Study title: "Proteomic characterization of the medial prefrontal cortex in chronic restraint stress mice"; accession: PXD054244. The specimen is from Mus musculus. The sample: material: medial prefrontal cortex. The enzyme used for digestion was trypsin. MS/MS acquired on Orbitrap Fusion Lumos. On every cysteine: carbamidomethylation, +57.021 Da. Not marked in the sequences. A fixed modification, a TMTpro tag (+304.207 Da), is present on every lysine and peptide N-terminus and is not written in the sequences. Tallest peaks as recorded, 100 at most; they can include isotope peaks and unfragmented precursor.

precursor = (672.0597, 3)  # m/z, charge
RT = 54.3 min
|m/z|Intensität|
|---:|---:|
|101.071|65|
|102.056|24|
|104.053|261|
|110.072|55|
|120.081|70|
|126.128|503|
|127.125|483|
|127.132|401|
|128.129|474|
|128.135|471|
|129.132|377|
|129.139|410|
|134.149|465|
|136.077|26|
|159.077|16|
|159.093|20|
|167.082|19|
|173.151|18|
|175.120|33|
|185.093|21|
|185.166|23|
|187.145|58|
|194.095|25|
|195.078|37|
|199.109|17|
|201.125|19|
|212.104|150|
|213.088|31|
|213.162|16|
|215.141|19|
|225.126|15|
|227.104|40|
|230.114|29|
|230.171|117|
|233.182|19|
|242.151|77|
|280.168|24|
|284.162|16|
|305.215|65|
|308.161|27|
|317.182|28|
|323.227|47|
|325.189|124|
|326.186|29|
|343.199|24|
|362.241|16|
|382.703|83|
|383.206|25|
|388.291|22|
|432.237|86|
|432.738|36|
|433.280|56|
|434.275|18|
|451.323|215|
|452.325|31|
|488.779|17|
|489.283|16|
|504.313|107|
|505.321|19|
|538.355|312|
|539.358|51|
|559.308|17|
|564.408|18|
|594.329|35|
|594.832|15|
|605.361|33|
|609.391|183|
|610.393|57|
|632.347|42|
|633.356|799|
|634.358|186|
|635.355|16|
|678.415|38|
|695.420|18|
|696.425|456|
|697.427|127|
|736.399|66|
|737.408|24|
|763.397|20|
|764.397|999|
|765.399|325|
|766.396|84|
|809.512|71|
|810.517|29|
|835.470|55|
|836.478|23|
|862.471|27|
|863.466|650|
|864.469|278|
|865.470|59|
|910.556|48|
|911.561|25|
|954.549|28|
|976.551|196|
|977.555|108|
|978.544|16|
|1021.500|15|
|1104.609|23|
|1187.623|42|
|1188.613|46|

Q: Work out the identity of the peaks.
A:
| m/z | ion |
|---|---|
| 451.323 | y1 +K |
| 538.355 | y2 +S |
| 609.391 | y3 +A |
| 696.425 | y4 +S |
| 809.512 | y5 +I |
| 910.556 | y6 +T |
| 362.241 | b1 +G |
| 433.280 | b2 +A |
| 504.313 | b3 +A |
| 633.356 | b4 +E |
| 764.397 | b5 +M |
| 863.466 | b6 +V |
| 976.551 | b7 +L |
| 1104.609 | b8 +Q |
| 678.415 | y4-H2O |
| 605.361 | a4 |
| 736.399 | a5 |
| 835.470 | a6 |
| 159.077 | internal SA |
| 185.166 | internal VL-CO |
| 187.145 | internal TI-CO |
| 201.125 | internal IS |
| 212.104 | internal QT-H2O |
| 213.162 | internal VL |
| 215.141 | internal TI |
| 230.114 | internal QT |
| 242.151 | internal LQ |
| 325.189 | internal LQT-H2O |
| 343.199 | internal LQT |
| 101.071 | imm Q |
| 102.056 | imm E |
| 104.053 | imm M |
| 305.215 | cleaved tag |
| 126.128 | reporter ion |
| 127.125 | reporter ion |
| 127.132 | reporter ion |
| 128.129 | reporter ion |
| 128.135 | reporter ion |
| 129.132 | reporter ion |
| 129.139 | reporter ion |
| 134.149 | reporter ion |
| 452.325 | y1 13C |
| 505.321 | b3 13C |
| 539.358 | y2 13C |
| 610.393 | y3 13C |
| 634.358 | b4 13C |
| 697.427 | y4 13C |
| 737.408 | a5 13C |
| 765.399 | b5 13C |
| 766.396 | b5 13C2 |
| 810.517 | y5 13C |
| 836.478 | a6 13C |
| 864.469 | b6 13C |
| 865.470 | b6 13C2 |
| 911.561 | y6 13C |
| 977.555 | b7 13C |

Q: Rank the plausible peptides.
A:
* GAAEMVLQTISASK [confident]

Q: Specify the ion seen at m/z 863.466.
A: What appears at m/z 863.466 is b6, namely the first 6 residues (GAAEMV), charge 1+.

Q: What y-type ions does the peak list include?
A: y1, y2, y3, y4, y5 and y6.

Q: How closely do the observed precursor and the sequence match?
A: Taking 672.0548 as the calculated m/z, the error equals +7.3 ppm.

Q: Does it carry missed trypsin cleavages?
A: There are none.